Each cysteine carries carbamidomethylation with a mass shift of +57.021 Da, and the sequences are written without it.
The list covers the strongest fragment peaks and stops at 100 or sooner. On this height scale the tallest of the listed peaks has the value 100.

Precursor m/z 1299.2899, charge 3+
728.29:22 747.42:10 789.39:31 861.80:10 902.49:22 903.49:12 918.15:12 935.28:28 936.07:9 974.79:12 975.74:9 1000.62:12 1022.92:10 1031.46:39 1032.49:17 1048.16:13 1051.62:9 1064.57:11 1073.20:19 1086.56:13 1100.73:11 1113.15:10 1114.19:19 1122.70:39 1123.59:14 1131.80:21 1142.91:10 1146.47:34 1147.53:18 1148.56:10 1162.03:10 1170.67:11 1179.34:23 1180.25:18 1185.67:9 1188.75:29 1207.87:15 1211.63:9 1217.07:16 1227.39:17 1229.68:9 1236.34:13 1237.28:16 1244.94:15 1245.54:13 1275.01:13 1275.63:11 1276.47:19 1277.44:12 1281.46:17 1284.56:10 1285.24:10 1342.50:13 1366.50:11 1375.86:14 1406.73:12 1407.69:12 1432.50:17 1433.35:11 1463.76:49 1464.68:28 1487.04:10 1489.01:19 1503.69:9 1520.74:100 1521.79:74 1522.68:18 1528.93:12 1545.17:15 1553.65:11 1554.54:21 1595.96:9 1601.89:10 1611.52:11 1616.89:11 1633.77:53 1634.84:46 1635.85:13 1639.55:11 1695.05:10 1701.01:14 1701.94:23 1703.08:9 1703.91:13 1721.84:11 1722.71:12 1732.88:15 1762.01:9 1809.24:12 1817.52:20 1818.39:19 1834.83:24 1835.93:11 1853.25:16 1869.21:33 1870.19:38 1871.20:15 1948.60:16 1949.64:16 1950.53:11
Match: LGCTSAPSSCVPQNHKSTLDHPDIIEDYIQTGLNK, fairly confident, 90%
Mods: only the fixed ones
Elemental formula: C165H263N47O58S2
Intensity explained: 5%
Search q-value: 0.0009
Protein match: C3H1-type domain-containing protein (A0A8W8NNP8)
Residues: 145-179
Organism: Magallana gigas
Measured neutral mass: 3894.848 Da
Ions assigned:
- 1051.62: y9+
- 1406.73: y12+
- 1086.56: y19++
- 1732.88: y31++
- 1245.54: b23++
- 1762.01: b32++
- 1407.69: y12+ M+1

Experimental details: The sample originates from Magallana gigas. Sample details: material: gill mitochondria; extract: phosphoprotein-enriched mitochondrial proteins. Digest: trypsin. Low-resolution MS/MS; allow 0.5 m/z on fragment masses.